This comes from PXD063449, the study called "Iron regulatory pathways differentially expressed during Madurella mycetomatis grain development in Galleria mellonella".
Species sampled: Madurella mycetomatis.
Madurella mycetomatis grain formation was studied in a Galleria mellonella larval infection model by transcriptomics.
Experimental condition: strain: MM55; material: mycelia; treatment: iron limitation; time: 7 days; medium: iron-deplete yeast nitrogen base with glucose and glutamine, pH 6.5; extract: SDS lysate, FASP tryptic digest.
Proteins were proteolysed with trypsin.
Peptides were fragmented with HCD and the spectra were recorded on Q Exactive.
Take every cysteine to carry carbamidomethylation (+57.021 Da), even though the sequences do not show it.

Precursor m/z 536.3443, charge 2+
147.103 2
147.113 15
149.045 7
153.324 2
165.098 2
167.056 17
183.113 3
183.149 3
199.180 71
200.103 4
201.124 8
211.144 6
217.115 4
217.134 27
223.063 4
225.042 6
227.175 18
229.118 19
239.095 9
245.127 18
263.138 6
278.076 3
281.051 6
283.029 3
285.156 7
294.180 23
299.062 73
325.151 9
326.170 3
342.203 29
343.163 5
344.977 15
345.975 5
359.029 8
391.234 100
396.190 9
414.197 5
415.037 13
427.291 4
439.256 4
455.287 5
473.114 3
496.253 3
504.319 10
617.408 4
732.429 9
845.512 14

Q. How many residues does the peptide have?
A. Length: 9 residues.

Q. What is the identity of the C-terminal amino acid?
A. Lysine, symbol K.

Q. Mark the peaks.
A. 147.113 is y1, 294.180 is y2, 391.234 is y3, 504.319 is y4, 617.408 is y5, 732.429 is y6, 845.512 is y7, 227.175 is b2, 455.287 is b4, 199.180 is a2, 427.291 is a4, 183.149 is internal LP-CO, 201.124 is internal LD-CO, 211.144 is internal LP, 217.134 is internal PF-CO, 229.118 is internal LD, 245.127 is internal PF, 342.203 is internal ILD, 439.256 is internal DLLP

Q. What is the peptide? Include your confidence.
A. LILDLLPFK
Est. probability: 99%

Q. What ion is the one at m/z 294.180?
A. m/z 294.180 is identified as y2, representing the last 2 residues (FK), charge 1+.